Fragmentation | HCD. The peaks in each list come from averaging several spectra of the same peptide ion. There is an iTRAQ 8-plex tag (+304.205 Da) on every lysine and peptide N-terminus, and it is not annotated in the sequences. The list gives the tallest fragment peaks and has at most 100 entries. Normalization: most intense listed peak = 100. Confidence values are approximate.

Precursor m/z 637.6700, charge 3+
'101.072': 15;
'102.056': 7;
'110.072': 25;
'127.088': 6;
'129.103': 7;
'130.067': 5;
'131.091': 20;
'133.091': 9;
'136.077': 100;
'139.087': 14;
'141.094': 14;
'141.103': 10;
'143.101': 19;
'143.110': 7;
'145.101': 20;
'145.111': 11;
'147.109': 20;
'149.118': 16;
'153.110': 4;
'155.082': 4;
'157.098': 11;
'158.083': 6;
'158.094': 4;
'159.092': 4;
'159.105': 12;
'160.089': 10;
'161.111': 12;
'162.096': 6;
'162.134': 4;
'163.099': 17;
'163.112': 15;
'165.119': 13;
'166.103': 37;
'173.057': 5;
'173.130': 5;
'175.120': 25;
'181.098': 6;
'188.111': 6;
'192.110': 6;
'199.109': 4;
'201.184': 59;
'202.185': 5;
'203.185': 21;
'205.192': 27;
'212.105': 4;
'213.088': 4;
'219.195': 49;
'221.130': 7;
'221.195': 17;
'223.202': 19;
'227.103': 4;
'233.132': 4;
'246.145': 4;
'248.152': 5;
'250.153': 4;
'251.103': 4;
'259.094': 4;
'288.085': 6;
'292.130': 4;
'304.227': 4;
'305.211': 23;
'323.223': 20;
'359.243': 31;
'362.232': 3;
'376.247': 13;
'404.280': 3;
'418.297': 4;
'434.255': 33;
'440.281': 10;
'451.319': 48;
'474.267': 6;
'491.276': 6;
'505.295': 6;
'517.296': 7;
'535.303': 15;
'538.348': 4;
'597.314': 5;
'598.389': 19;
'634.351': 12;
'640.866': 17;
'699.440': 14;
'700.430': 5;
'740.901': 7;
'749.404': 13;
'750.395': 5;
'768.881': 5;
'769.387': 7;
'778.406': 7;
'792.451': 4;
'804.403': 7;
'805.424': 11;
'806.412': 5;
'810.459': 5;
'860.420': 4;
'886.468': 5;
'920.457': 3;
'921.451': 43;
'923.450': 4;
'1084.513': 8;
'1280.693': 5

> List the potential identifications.
ETVDGDYQTFK
Chance of being right: 99%

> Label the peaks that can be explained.
451.319	y(1)
598.389	y(2)
699.440	y(3)
434.255	b(1)
535.303	b(2)
749.404	b(4)
806.412	b(5)
921.451	b(6)
1084.513	b(7)
810.459	y(4)-NH3
517.296	b(2)-H2O
288.085	internal DGD
101.072	Q immonium
102.056	E immonium
136.077	Y immonium
305.211	whole tag
750.395	b(4) M+1

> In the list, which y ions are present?
y1, y2 and y3.

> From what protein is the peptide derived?
Pyruvate dehydrogenase E1 component (aceE, P0AFG8), residues 317 to 327.